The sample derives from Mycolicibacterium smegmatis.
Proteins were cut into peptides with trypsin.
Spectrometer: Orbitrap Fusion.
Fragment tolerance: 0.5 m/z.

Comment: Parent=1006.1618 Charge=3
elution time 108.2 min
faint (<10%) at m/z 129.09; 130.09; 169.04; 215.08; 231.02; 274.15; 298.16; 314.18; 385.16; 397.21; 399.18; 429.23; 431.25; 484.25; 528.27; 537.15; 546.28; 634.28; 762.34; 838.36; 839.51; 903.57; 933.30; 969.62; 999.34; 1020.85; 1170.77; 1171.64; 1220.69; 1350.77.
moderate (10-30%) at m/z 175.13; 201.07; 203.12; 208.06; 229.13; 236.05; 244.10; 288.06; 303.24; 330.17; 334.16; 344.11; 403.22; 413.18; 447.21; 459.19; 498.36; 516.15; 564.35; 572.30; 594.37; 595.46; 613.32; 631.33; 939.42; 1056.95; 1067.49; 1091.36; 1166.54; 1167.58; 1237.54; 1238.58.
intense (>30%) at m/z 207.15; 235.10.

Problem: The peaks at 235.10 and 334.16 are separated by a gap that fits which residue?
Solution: Measured gap 99.06 versus residue mass 99.07: a match to valine (V).

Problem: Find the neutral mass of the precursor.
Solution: It comes to 3015.464 Da, via (m/z − 1.00728) × 3.

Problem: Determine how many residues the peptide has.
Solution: Its length is 27 residues.

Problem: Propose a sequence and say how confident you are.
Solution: SFVDDLDIDSLSMVEIAVQTEDKYGVK [0.99]

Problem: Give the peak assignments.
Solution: a2 = 207.15, b2 = 235.10, y8 = 939.42, b3 = 334.16, y11 = 1237.54, y9 = 1067.49, y5 = 594.37, y3 = 303.24, y2-NH3 = 229.13, y10 = 1166.54, b5 = 564.35, y12 = 1350.77, b5-H2O = 546.28, y21²⁺ = 1170.77, y1-NH3 = 130.09, b4-H2O = 431.25, y1-H2O = 129.09, y18²⁺ = 999.34, b11 or y11-NH3 = 1220.69, y7 = 838.36

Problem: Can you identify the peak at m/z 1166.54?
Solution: m/z 1166.54 is identified as y10, representing the last 10 residues (VQTEDKYGVK), charge 1+.